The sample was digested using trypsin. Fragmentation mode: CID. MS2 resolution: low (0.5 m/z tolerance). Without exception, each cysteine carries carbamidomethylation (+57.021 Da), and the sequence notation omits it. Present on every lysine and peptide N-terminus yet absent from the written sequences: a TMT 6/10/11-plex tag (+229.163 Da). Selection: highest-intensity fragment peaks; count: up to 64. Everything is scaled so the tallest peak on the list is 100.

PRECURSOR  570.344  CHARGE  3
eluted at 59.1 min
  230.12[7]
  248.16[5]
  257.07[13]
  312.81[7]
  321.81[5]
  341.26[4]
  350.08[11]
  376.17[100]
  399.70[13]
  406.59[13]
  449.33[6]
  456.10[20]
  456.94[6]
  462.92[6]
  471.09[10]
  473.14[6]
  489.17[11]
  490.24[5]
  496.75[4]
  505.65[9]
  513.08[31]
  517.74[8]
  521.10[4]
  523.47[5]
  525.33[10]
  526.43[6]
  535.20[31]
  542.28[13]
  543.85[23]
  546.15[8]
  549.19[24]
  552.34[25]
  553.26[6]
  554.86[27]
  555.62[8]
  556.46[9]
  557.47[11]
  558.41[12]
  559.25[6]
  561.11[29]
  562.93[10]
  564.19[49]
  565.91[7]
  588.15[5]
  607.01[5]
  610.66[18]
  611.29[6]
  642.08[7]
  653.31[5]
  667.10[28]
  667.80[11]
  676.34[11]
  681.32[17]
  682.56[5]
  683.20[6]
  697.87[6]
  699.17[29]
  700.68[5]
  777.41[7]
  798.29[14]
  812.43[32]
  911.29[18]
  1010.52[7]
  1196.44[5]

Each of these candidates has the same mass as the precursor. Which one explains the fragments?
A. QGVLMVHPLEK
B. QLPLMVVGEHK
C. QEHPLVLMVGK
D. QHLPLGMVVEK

B, peptide QLPLMVVGEHK.

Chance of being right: 99%
Fragment annotation: y1 (376.17); y2 (513.08); y2++ (257.07); y3 (642.08); y4 (699.17); y4++ (350.08); y5 (798.29); y5++ (399.70); y6++ (449.33); y10++ (676.34); b2 (471.09); b4 (681.32); b5 (812.43); b5++ (406.59); b6 (911.29); b6++ (456.10); b7 (1010.52); b9 (1196.44); y9-H2O++ (610.66); b7-H2O++ (496.75); b8-H2O++ (525.33); a4 (653.31); b7++ or y7-H2O++ (505.65); b10++ or y10-H2O++ (667.10); precursor-H2O+++ (564.19)